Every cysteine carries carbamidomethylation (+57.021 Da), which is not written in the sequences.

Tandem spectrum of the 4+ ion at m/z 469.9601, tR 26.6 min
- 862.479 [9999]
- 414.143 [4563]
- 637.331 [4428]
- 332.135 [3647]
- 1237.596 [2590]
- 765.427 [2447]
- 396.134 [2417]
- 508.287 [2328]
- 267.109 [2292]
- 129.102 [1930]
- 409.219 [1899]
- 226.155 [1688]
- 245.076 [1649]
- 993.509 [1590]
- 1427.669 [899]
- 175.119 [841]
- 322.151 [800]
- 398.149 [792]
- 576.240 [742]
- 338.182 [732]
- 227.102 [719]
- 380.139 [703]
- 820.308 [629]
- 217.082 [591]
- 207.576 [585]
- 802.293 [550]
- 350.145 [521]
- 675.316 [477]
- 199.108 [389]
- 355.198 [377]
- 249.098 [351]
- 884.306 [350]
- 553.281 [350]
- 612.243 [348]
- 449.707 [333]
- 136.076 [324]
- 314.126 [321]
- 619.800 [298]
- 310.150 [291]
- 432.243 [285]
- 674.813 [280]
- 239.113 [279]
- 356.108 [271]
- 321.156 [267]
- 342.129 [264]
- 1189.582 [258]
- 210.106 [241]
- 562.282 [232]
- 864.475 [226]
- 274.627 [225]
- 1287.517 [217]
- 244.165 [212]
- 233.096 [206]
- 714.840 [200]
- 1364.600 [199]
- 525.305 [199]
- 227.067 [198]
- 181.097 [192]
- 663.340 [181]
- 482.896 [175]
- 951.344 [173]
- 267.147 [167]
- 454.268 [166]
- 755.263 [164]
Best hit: HEM[Oxidation]PEDEMPKEVAYR [99%]
PTMs: oxidation on M3 | Calculated monoisotopic mass: 1875.8131 Da | Error: -1.0 ppm | Share of listed intensity explained: 76% | Backbone bonds with an ion: 12 of 14 | Protein match: Glutamate decarboxylase (SMACR_12755, A0A8S8ZNC3) | Observed mass: 1875.811 Da
Fragment ions:
- 862.479 [9999] [y7]
- 414.143 [4563] [b3]
- 637.331 [4428] [y5]
- 332.135 [3647] [none]
- 1237.596 [2590] [y10]
- 765.427 [2447] [y6]
- 396.134 [2417] [b3-18]
- 508.287 [2328] [y4]
- 267.109 [2292] [b2]
- 129.102 [1930] [none]
- 409.219 [1899] [y3]
- 226.155 [1688] [int(PK)]
- 245.076 [1649] [int(ED)]
- 993.509 [1590] [y8]
- 1427.669 [899] [none]
- 175.119 [841] [y1]
- 322.151 [800] [none]
- 398.149 [792] [none]
- 576.240 [742] [b5-64]
- 338.182 [732] [y2]
- 227.102 [719] [int(PE)]
- 380.139 [703] [none]
- 820.308 [629] [b7-64]
- 217.082 [591] [int(ED-28)]
- 207.576 [585] [b3(2+)]
- 802.293 [550] [none]
- 350.145 [521] [b3-64]
- 675.316 [477] [none]
- 199.108 [389] [int(PE-28)]
- 355.198 [377] [int(PKE)]
- 249.098 [351] [b2-18]
- 884.306 [350] [b7]
- 553.281 [350] [none]
- 612.243 [348] [b10-17(2+)]
- 449.707 [333] [none]
- 136.076 [324] [immonium Y]
- 314.126 [321] [none]
- 619.800 [298] [none]
- 310.150 [291] [none]
- 432.243 [285] [none]
- 674.813 [280] [y11-18(2+)]
- 239.113 [279] [a2]
- 356.108 [271] [none]
- 321.156 [267] [y2-17]
- 342.129 [264] [int(PED)]
- 1189.582 [258] [none]
- 210.106 [241] [none]
- 562.282 [232] [none]
- 864.475 [226] [none]
- 274.627 [225] [none]
- 1287.517 [217] [none]
- 244.165 [212] [none]
- 233.096 [206] [none]
- 714.840 [200] [none]
- 1364.600 [199] [none]
- 525.305 [199] [int(PKEVA)]
- 227.067 [198] [int(ED-18)]
- 181.097 [192] [none]
- 663.340 [181] [none]
- 482.896 [175] [none]
- 951.344 [173] [none]
- 267.147 [167] [none]
- 454.268 [166] [int(PKEV)]
- 755.263 [164] [b6]

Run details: Organism: Sordaria macrospora. Recorded for this sample: strain: R19027 (wild type); genotype: wild type; genome: PRJNA391581; material: mycelium; time: 7 days; medium: BMM liquid medium; method: trypsin digestion, pH 8. The proteins had been digested by trypsin.